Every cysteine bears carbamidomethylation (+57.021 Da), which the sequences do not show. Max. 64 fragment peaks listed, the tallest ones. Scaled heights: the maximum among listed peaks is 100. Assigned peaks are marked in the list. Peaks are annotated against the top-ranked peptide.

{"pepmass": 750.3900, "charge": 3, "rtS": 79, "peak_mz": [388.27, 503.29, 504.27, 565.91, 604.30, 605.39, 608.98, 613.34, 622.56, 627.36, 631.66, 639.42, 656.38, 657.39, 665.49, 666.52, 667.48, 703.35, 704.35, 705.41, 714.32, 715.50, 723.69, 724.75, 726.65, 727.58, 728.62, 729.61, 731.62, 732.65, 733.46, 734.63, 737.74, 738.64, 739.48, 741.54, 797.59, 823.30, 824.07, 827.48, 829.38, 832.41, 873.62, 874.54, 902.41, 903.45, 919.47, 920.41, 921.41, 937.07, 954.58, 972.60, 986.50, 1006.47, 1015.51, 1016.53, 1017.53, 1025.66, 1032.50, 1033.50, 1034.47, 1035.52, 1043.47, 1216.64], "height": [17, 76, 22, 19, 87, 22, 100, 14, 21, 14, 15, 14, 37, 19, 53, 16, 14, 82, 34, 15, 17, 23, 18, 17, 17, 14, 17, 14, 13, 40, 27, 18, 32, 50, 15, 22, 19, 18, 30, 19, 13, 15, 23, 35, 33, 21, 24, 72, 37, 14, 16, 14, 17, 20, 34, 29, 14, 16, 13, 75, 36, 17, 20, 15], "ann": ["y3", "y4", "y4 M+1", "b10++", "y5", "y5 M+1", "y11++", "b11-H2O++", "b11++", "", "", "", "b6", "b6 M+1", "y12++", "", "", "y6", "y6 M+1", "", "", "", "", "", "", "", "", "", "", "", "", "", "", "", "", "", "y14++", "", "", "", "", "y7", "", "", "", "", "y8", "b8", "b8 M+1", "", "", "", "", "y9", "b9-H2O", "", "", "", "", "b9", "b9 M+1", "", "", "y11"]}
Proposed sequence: TVINEVTYLPISSEVTDVNR (prob. 0.99)
Modifications: none
Calculated mass: 2248.1587 Da
Backbone bonds with an ion: 11 of 19

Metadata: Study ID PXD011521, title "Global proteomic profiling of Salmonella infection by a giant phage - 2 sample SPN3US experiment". Digestion protease: trypsin. The instrument was LTQ Orbitrap Velos. Fragment masses are of low resolution, good to about 0.5 m/z.